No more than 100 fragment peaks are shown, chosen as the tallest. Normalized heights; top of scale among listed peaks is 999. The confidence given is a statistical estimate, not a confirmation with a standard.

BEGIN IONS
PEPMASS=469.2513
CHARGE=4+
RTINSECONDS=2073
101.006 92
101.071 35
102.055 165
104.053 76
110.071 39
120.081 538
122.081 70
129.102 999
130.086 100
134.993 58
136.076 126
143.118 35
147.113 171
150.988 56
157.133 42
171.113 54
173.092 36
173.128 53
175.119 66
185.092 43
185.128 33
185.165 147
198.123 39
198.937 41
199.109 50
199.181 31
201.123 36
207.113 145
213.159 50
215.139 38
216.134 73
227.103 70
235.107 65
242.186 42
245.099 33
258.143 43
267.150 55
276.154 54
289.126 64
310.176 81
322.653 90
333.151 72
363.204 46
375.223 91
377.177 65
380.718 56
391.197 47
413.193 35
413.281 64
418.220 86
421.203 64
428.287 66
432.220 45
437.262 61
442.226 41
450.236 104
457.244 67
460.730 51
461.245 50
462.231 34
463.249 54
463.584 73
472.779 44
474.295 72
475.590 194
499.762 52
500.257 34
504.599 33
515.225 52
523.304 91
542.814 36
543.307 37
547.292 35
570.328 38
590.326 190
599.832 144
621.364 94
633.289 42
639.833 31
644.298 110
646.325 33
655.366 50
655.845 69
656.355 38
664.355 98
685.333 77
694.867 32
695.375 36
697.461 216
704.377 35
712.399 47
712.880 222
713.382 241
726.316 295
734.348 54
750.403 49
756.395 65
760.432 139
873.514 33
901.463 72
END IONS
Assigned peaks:
147.113 → y1
310.176 → y2
457.244 → y3
570.328 → y4
542.814 → y8²⁺
599.832 → y9²⁺
664.355 → y10²⁺
712.880 → y11²⁺
475.590 → y11³⁺
756.395 → y12²⁺
504.599 → y12³⁺
216.134 → b2
363.204 → b3
450.236 → b4
547.292 → b5
129.102 → y1-H2O
130.086 → y1-NH3
655.845 → y10-NH3²⁺
198.123 → b2-H2O
199.109 → b2-NH3
432.220 → b4-H2O
102.055 → imm(E)
120.081 → imm(F)
136.076 → imm(Y)
713.382 → y11²⁺+i
Peptide: SKFSPENTRKELFYK, probability 99%
Error: +1.4 ppm; Cleavages seen: 10 of 14; Protein's organism: Homo sapiens; Neutral mass: 1872.976 Da; Residues whose order the peaks leave open: S1-K2, T8-E11

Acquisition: The sample originates from Homo sapiens. Deep proteome mapping of normal healthy human ureter tissue. Whole-tissue protein extract was prefractionated by OFFGel isoelectric focusing into 12 fractions, each digested and analysed separately, and the resulting proteome was compared qualitatively with urine, urinary exosome, kidney, bladder and prostate databases. Sample details: run type: fraction series; material: ureter tissue; clinical group: healthy; extract: whole tissue protein extract, OFFGel isoelectric focusing prefractionation, tryptic digest; method: Q Exactive, 120 min reversed-phase gradient, DDA; fraction: OFFGel fraction 3. The protease here was trypsin. The fragmentation method was HCD.